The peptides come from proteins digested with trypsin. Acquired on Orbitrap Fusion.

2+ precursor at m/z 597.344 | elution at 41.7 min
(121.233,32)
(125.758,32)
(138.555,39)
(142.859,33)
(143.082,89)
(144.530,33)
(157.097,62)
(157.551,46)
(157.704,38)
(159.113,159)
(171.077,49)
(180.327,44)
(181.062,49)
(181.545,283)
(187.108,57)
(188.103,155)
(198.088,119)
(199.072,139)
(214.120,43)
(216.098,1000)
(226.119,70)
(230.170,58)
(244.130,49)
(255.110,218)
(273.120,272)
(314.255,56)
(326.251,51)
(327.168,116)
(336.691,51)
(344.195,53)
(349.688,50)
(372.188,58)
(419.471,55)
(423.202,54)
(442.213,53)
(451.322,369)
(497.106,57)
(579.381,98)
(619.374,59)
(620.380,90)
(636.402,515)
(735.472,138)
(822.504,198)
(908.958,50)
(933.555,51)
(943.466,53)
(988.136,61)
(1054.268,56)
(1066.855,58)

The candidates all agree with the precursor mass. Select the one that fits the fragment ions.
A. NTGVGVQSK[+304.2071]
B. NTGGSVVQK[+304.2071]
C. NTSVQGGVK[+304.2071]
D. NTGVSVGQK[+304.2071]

Option D: NTGVSVGQK[+304.2071]. Matched b and y ion counts: 5 for A, 4 for B, 2 for C and 8 for D.

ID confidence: 99%
Marked peaks: 157.10 -> int. GV, 159.11 -> int. VS-CO, 187.11 -> int. VS, 188.10 -> a2, 198.09 -> b2-H2O, 199.07 -> b2-NH3, 216.10 -> b2, 226.12 -> int. GVS-H2O, 244.13 -> int. GVS, 255.11 -> b3-H2O, 273.12 -> b3, 344.20 -> a4, 372.19 -> b4, 451.32 -> y1, 579.38 -> y2, 619.37 -> y3-NH3, 636.40 -> y3, 735.47 -> y4, 822.50 -> y5